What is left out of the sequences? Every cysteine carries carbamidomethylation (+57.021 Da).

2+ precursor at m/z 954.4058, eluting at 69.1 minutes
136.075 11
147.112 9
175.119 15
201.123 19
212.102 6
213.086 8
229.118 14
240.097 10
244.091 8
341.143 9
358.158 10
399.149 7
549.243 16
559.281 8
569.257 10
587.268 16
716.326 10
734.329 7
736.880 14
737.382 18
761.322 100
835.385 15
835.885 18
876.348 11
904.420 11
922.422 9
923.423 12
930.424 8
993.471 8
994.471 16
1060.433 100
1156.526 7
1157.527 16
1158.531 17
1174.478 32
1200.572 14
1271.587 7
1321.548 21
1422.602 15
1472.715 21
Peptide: DLEQTFNPSDPDCVDR
Confidence in the match: high
PTMs: only the fixed ones
Chemical formula: C78H118N22O32S
Calculated monoisotopic mass: 1906.8003 Da
Mass error: -1.7 ppm
Share of listed intensity explained: 60%
Backbone bonds with an ion: 10 of 15
Organism: Homo sapiens
Precursor neutral mass: 1906.797 Da
What each peak is: {"y1": 175.119, "a2": 201.123, "internal-NP": 212.102, "internal-DP": 213.086, "b2": 229.118, "b3": 358.158, "y4": 549.243, "b5-H2O": 569.257, "b5": 587.268, "b6-H2O": 716.326, "b6": 734.329, "y6": 761.322, "y7": 876.348, "y9": 1060.433, "y10": 1174.478, "y11": 1321.548, "y12": 1422.602}

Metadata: This sample is of Homo sapiens origin. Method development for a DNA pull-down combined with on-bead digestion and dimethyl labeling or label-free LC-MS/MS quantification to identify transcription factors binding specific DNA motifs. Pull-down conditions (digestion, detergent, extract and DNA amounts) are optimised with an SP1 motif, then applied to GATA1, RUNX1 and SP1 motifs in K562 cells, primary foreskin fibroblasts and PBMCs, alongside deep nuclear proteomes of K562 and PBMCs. Sample details: strain: K562; treatment: none (nuclear proteome); extract: nuclear extract, FASP digest; method: label-free, SAX fractionation; fraction: SAX pH 3. Fragmentation = HCD.